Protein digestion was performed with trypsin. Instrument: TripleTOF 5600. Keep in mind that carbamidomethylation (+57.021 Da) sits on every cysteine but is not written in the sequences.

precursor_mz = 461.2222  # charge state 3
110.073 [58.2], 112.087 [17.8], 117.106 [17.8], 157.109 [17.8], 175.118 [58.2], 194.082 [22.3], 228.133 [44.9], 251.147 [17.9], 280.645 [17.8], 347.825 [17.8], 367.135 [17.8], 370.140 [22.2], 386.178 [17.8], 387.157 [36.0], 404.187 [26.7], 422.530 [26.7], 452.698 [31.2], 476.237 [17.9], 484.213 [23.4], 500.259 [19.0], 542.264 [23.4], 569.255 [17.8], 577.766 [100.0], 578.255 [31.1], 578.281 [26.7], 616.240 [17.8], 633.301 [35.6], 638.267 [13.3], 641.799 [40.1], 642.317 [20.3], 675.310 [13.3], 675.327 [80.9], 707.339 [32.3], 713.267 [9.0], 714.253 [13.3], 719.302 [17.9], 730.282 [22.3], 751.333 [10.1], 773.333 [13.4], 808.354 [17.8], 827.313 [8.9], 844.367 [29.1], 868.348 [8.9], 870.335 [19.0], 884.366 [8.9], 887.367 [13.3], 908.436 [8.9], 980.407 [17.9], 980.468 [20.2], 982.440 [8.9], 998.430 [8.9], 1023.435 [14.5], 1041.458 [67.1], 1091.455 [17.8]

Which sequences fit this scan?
{"VQLHNDDRNDR": 0.99}

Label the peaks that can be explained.
577.766: y9 2+
1041.458: y8
110.073: Imm-H
175.118: y1
228.133: b2
641.799: y10 2+
387.157: y3-NH3
707.339: b6
452.698: y7 2+
404.187: y3
194.082: y3-NH3 2+
251.147: internal LH
112.087: Imm-R-NH3
157.109: y1-H2O
280.645: y4 2+
367.135: internal HND
386.178: y3-H2O
569.255: y9-NH3 2+
1023.435: y8-H2O
675.310: y5
887.367: y7-NH3

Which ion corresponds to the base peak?
mz=577.766; ion=y9 2+; description=the last 9 residues (LHNDDRNDR), charge 2+

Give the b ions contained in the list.
b2 and b6.